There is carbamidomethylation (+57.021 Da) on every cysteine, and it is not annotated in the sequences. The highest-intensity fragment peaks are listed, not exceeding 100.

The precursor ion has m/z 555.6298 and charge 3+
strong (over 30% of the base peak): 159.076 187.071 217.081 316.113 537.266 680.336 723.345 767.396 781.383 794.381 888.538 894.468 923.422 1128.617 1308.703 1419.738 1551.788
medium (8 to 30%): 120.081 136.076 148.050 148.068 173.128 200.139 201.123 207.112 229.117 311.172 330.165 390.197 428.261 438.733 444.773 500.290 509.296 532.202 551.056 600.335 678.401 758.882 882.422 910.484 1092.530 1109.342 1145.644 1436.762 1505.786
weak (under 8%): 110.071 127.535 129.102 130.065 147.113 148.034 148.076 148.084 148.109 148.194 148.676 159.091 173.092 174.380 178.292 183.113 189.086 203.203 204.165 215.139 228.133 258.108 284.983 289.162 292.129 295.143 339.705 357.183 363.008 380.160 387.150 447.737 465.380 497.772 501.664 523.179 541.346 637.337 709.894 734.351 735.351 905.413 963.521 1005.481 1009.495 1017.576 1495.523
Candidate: LS(fo)QYQEPIHLPGVR
P(correct): 75%
Measured neutral mass: 1663.868 Da
Peak labels: y4 (428.261) | y5 (541.346) | y6 (678.401) | y6^2 (339.705) | y8 (888.538) | y8^2 (444.773) | y9 (1017.576) | y9^2 (509.296) | y10 (1145.644) | y11 (1308.703) | y12 (1436.762) | y13 (1551.788) | b2 (229.117) | y9-H2O^2 (500.290) | y10-NH3 (1128.617) | y12-NH3 (1419.738) | y13-H2O^2 (767.396) | a2 (201.123) | imm. H (110.071) | imm. Y (136.076)

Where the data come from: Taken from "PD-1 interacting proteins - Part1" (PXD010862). Sample from Mus musculus. The study identifies proteins interacting with the coinhibitory receptor PD-1 in primary mouse CD4+ effector T cells by affinity purification of endogenously Twin-Strep-tagged PD-1 followed by mass spectrometry. Cells from PD-1-OST knock-in mice and from wild-type control mice were left unstimulated or treated with pervanadate for 2, 5 or 15 min, in three independent biological replicates. Sample details: material: CD4+ effector T cells; extract: Strep-Tactin affinity purification of PD-1 complexes. Cleaved with trypsin. Instrument = Orbitrap Fusion Lumos. Fragment m/z values are singly charged equivalents where a charge could be assigned, and as recorded otherwise.